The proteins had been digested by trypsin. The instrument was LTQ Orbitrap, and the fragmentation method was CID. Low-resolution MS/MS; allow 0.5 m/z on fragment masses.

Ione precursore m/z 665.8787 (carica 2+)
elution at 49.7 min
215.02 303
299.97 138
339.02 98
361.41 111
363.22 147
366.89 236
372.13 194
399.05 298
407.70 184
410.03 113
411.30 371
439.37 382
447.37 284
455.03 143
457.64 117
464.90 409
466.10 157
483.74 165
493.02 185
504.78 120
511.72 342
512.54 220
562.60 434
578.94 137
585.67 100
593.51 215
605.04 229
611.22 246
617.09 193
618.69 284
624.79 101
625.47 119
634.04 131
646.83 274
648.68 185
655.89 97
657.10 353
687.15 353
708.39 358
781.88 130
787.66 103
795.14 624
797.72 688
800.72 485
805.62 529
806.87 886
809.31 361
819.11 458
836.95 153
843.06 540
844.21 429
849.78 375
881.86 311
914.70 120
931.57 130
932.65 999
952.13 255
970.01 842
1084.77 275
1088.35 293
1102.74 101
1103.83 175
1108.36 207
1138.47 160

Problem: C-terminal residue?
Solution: R (arginine).

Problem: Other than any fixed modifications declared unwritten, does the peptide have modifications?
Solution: No, nothing to report.

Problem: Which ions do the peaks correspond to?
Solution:
ion	m/z
y5	605.04
y7 +LT	819.11
y7++	410.03
y8 +L	932.65
y10 +GV	1088.35
b3 +LEG	299.97
b4 +V	399.05
b11-H2O	1138.47
a2	215.02
p-H2O++	657.10

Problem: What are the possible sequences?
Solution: LEGVLLTMLDAR
Match confidence: 98%

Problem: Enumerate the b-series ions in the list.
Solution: b3 and b4.

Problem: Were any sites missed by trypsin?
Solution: No missed sites.